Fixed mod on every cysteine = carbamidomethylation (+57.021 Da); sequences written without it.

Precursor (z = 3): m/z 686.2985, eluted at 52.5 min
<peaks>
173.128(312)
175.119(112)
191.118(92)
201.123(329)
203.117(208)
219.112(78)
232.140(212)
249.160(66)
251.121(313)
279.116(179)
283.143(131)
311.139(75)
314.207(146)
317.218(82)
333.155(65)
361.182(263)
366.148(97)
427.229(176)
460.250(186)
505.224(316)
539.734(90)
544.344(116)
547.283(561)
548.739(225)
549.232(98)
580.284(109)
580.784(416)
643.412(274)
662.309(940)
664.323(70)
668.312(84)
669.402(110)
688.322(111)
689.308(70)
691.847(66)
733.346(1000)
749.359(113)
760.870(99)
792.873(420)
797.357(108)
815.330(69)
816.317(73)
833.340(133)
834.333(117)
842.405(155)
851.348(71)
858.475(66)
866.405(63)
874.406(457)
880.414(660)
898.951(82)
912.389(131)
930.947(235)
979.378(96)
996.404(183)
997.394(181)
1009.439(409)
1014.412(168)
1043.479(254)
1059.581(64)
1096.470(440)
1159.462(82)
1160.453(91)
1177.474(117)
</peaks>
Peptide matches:
- FGQTENSSYYFADSVEGR (confidence 0.99)
Chemical formula: C90H125N23O33
Calculated monoisotopic mass: 2055.8810 Da
Precursor mass error: -3.6 ppm
Cleavages seen: 11 of 17
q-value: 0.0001
Source protein: Glutamine synthetase (glnA, P77961)
Residues: 143-160
Neutral mass: 2055.874 Da
Residues whose order the peaks leave open: F1-Q3, T4-S8
Annotated peaks: y7 = 733.346; y6 = 662.309; y8 = 880.414; y5 = 547.283; y3 = 361.182; y9 = 1043.479; y2 = 232.140; y4 = 460.250; b9-H2O = 996.404; b9-NH3 = 997.394; b9 = 1014.412; b8-H2O = 833.340; int. YF-CO = 283.143; b10 = 1177.474; b8-NH3 = 834.333; y1 = 175.119; int. FA-CO = 191.118; b10-NH3 = 1160.453; b10-H2O = 1159.462; int. FA = 219.112; int. YF = 311.139; b8 = 851.348; b3 = 333.155

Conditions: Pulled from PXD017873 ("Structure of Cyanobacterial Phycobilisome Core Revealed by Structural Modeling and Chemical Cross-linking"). Sample: Synechocystis sp. PCC 6803 substr. GT-S. Sample details: treatment: BS3 chemical cross-linking. The enzyme used for digestion was trypsin. Spectrometer: Q Exactive HF.